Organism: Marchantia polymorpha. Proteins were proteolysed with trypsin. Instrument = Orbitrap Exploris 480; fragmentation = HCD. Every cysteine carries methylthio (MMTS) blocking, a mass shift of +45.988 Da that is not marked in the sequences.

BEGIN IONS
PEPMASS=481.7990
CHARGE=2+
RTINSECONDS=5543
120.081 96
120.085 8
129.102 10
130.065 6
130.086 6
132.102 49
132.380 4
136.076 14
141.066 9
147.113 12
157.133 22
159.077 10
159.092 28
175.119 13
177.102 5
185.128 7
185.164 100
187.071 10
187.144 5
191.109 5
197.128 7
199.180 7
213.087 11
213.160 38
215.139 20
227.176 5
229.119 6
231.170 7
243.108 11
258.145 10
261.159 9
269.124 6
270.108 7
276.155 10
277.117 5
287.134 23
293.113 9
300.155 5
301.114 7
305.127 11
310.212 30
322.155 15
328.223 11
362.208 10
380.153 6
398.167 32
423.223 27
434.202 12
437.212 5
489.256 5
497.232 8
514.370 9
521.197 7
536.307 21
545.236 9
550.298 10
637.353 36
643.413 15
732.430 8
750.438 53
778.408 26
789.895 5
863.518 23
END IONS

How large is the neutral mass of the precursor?
In daltons, 961.583, from (m/z − 1.00728) × 2.

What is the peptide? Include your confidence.
VLLTLFEK
ID confidence: 95%

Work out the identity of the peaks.
imm. F at 120.081; y(1)-H2O at 129.102; y(1)-NH3 at 130.086; y(1) at 147.113; a(2) at 185.164; internal LT-CO at 187.144; internal LT-H2O at 197.128; internal LL-CO at 199.180; b(2) at 213.160; internal LT at 215.139; internal LL at 227.176; y(2)-H2O at 258.145; internal LF at 261.159; y(2) at 276.155; internal FE at 277.117; internal LLT-H2O at 310.212; internal LLT at 328.223; internal TLF at 362.208; y(3) at 423.223; y(4) at 536.307; y(5) at 637.353; y(6)-H2O at 732.430; y(6) at 750.438; y(7) at 863.518

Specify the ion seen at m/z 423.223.
Ion y(3) is the peak at m/z 423.223: the last 3 residues (FEK), charge 1+.

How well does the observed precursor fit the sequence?
The m/z should be 481.7997 in theory, so the error is -1.4 ppm.

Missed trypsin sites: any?
No missed cleavages.

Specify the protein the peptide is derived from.
glutathione transferase (AXG93_2062s1050, A0A176VDY9), residues 17 to 24 (not unique: other genes encoding it, 3).